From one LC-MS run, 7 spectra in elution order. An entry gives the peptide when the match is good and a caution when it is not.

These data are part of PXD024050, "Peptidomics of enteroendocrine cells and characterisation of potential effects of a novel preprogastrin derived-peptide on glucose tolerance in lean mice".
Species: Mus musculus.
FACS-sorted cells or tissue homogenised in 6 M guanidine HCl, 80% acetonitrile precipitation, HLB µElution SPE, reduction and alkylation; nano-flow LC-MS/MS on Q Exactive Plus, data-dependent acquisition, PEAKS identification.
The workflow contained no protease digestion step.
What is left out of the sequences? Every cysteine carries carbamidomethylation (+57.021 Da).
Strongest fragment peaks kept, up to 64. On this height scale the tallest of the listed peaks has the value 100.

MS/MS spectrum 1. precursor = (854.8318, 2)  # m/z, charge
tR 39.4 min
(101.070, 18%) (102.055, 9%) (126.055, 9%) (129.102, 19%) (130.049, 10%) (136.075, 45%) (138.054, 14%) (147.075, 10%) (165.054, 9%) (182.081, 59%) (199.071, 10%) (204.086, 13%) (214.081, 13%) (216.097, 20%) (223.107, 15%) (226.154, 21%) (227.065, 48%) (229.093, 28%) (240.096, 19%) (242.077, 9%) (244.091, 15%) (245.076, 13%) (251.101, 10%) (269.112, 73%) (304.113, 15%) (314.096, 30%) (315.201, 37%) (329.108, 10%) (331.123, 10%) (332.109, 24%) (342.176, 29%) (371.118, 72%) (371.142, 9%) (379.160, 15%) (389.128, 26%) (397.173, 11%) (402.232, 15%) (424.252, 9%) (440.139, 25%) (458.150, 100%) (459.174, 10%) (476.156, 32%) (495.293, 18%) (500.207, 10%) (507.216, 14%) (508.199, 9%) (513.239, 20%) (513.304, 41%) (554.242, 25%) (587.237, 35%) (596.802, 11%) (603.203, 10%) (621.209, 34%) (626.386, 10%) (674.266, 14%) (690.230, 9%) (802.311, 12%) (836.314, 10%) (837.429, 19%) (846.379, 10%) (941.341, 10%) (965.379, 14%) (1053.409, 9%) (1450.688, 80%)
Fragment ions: 101.070 -> imm Q, 102.055 -> a1, 130.049 -> b1, 136.075 -> imm Y, 182.081 -> y1, 216.097 -> int. SQ, 227.065 -> b2-H2O, 244.091 -> int. GGE, 245.076 -> b2, 251.101 -> y2-H2O, 269.112 -> y2, 304.113 -> a3, 314.096 -> b3-H2O, 331.123 -> int. SGGE, 332.109 -> b3, 371.118 -> b4-H2O, 379.160 -> y3-H2O, 389.128 -> b4, 397.173 -> y3, 458.150 -> b5-H2O, 476.156 -> b5, 507.216 -> y4-H2O, 508.199 -> y4-NH3, 621.209 -> b6-H2O, 941.341 -> b9, 1053.409 -> y10-NH3
Call: [+42.0106]-SDSGSYSQSGGEQQSY
Conf.: 99%
Chemical formula: C68H97N19O33
Intensity explained: 52%
Order taken from the database: Y6-S9, G10-Q13

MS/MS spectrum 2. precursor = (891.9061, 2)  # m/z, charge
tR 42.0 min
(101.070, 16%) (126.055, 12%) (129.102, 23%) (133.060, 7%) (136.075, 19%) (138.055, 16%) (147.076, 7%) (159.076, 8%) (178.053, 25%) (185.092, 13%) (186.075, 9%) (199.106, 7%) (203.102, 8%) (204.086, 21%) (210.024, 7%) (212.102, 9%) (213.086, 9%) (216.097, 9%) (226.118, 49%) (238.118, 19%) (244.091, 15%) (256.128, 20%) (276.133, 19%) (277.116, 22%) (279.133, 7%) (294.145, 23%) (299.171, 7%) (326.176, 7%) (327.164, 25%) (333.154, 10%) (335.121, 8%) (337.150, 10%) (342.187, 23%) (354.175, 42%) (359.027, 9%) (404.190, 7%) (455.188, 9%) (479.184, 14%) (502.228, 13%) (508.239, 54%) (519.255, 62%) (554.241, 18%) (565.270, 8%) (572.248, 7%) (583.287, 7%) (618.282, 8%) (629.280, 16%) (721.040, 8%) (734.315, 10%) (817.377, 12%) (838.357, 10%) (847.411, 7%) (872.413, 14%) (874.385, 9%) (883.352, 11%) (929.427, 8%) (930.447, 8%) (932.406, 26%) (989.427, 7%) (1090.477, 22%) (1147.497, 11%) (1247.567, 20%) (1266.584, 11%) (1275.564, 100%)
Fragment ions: 101.070 -> imm Q, 136.075 -> imm Y, 216.097 -> int. GSA, 327.164 -> int. PSAA, 342.187 -> b3, 508.239 -> y5, 565.270 -> b6-H2O, 583.287 -> b6, 618.282 -> y6-H2O, 629.280 -> b13-H2O(2+), 817.377 -> b8, 932.406 -> b9, 989.427 -> b10, 1090.477 -> b11, 1147.497 -> b12, 1247.567 -> a13, 1275.564 -> b13
Call: RGQPGSAYDGTGQPSAAY
Conf.: 90%
Chemical formula: C75H111N23O28
Intensity explained: 36%
Order taken from the database: R1-Q3, P4-S6, A7-Y8, P14-Y18

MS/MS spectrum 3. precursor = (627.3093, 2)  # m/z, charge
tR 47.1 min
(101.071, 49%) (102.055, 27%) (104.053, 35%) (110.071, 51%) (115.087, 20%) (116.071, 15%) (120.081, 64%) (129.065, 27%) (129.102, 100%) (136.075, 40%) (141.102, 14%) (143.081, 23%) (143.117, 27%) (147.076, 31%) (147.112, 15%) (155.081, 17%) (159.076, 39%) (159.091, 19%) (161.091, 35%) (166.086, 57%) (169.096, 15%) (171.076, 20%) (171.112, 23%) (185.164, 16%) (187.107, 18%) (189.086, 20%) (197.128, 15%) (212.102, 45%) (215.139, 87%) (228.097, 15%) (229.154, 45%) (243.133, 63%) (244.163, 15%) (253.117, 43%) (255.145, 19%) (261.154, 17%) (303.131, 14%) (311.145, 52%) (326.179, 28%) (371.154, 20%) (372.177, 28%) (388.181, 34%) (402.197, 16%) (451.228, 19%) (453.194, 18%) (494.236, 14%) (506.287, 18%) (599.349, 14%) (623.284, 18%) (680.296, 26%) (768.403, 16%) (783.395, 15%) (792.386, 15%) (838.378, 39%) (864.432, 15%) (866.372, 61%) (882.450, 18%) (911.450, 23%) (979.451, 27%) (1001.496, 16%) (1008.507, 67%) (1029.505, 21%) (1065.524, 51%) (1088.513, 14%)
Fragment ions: 120.081 -> imm F, 161.091 -> a2, 166.086 -> y1, 171.076 -> b2-H2O, 189.086 -> b2, 212.102 -> int. GPG, 228.097 -> b3-H2O, 253.117 -> y2, 783.395 -> y7, 911.450 -> y9, 1001.496 -> b11, 1008.507 -> y10, 1065.524 -> y11
Call: TSGPGARISSSSF
Conf.: 99%
Chemical formula: C52H84N16O20
Intensity explained: 25%
Order taken from the database: T1-S2, G5-A6, R7-S11

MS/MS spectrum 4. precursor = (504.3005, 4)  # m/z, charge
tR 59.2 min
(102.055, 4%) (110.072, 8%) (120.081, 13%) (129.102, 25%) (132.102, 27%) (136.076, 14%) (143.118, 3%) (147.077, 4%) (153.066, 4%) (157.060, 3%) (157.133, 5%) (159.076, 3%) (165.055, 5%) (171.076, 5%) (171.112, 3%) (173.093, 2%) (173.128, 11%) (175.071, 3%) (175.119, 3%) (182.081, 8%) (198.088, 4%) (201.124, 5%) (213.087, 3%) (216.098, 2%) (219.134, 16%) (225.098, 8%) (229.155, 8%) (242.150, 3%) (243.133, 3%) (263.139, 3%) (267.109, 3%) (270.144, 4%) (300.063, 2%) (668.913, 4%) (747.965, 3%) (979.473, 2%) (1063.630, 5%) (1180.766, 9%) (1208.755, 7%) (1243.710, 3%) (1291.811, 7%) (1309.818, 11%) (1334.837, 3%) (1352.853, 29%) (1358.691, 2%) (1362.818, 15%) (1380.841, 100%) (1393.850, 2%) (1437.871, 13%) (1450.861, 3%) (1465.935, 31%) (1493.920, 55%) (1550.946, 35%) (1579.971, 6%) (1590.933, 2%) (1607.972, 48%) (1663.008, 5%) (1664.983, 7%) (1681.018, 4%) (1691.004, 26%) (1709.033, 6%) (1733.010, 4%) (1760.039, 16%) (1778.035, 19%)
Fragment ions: 102.055 -> imm E, 132.102 -> y1, 143.118 -> int. GI-CO, 147.077 -> int. SS-CO, 157.060 -> int. SS-H2O, 159.076 -> int. GT, 171.112 -> int. GI, 173.093 -> int. TA, 175.071 -> int. SS, 198.088 -> int. GGT-H2O, 201.124 -> y2-H2O, 216.098 -> int. GGT, 219.134 -> y2, 242.150 -> int. AIG, 1180.766 -> a10, 1208.755 -> b10, 1291.811 -> b11-H2O, 1309.818 -> b11, 1352.853 -> a12, 1362.818 -> b12-H2O, 1380.841 -> b12, 1465.935 -> a13, 1493.920 -> b13, 1550.946 -> b14, 1579.971 -> a15, 1590.933 -> b15-NH3, 1607.972 -> b15, 1681.018 -> a16, 1691.004 -> b16-H2O, 1709.033 -> b16, 1778.035 -> b17-H2O
Call: RKIINKREGITAIGGTSSI
Conf.: 99%
Chemical formula: C86H156N28O27
Intensity explained: 70%
Order taken from the database: R1-I10

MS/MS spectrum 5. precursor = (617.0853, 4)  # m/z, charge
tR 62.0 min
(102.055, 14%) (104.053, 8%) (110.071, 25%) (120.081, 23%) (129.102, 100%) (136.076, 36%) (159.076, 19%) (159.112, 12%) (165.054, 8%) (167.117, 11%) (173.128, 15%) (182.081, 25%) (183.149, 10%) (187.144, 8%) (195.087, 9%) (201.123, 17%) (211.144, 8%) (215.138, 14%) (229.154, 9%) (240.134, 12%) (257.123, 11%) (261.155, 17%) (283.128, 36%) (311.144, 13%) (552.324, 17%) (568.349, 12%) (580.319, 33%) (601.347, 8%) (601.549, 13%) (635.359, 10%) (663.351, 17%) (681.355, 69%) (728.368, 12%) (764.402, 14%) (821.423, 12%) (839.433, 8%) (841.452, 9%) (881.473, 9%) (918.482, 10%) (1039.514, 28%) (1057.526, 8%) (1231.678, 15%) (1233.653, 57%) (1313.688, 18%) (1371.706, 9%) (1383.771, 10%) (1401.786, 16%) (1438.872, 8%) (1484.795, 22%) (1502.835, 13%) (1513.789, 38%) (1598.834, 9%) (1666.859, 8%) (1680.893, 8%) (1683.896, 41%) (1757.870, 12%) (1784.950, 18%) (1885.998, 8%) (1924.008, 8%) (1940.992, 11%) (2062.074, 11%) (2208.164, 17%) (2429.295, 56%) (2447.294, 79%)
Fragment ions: 102.055 -> imm E, 110.071 -> imm H, 136.076 -> imm Y, 159.076 -> b2, 182.081 -> y1, 240.134 -> b3-H2O, 283.128 -> y2, 552.324 -> a6, 580.319 -> b6, 663.351 -> b7-H2O, 764.402 -> b8-H2O, 821.423 -> b9-H2O, 839.433 -> b9, 1313.688 -> y10, 1513.789 -> y12, 1683.896 -> y14, 1784.950 -> y15, 1885.998 -> y16, 1924.008 -> b18-H2O, 2062.074 -> y18-H2O, 2208.164 -> y19
Call: ASVKGHTTGLSLNNERLYKLTY
Conf.: 90%
Chemical formula: C109H177N31O34
Intensity explained: 35%
Order taken from the database: A1-S2, K4-H6, S11-L12, N13-L20

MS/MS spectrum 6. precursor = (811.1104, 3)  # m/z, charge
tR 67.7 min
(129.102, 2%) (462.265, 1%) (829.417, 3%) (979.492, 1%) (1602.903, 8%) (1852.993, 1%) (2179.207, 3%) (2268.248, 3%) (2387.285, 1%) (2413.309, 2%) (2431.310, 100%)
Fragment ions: 829.417 -> b7, 979.492 -> y11, 1602.903 -> y17, 1852.993 -> b19, 2179.207 -> b22, 2431.310 -> parent
Call: [+42.0106]-ASPLRFDGRVVLVTGAGGGLGRAY
Conf.: 60%

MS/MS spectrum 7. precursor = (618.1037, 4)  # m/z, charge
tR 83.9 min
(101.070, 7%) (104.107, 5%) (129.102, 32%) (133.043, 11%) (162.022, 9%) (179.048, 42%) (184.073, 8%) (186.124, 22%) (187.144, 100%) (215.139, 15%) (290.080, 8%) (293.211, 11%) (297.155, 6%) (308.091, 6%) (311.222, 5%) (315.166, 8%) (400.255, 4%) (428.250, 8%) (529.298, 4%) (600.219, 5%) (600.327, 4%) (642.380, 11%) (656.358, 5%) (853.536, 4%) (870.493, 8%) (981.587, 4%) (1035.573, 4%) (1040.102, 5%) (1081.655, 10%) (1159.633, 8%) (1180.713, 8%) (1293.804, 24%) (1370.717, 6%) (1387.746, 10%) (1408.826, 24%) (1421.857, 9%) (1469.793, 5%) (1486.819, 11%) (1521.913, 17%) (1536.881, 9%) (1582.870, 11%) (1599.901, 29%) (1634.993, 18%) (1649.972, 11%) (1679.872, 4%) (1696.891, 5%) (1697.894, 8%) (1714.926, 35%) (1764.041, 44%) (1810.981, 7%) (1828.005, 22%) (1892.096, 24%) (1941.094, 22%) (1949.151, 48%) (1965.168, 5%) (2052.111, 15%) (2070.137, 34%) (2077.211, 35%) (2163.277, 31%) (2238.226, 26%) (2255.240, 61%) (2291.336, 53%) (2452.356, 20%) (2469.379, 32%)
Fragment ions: 101.070 -> imm Q, 133.043 -> imm C(cam), 179.048 -> y1, 186.124 -> int. GK, 187.144 -> a2, 215.139 -> b2, 290.080 -> y2-NH3, 297.155 -> int. GKE-H2O, 315.166 -> int. GKE, 400.255 -> b4, 428.250 -> int. IGKE, 529.298 -> b5, 642.380 -> b6, 870.493 -> b8, 1035.573 -> y17(2+), 1159.633 -> y9, 1370.717 -> y11-NH3, 1387.746 -> y11, 1469.793 -> y12-NH3, 1486.819 -> y12, 1582.870 -> y13-NH3, 1599.901 -> y13, 1697.894 -> y14-NH3, 1714.926 -> y14, 1810.981 -> y15-NH3, 1828.005 -> y15, 1941.094 -> y16, 2052.111 -> y17-H2O, 2070.137 -> y17, 2163.277 -> b19, 2238.226 -> y19-NH3, 2255.240 -> y19, 2291.336 -> b20, 2469.379 -> parent
Call: TIGKEIIDLVLDRIRKLADQC
Conf.: 99%
Chemical formula: C107H189N31O33S
Intensity explained: 62%
Order taken from the database: T1-I2, G3-K4, L11-D12, R13-D19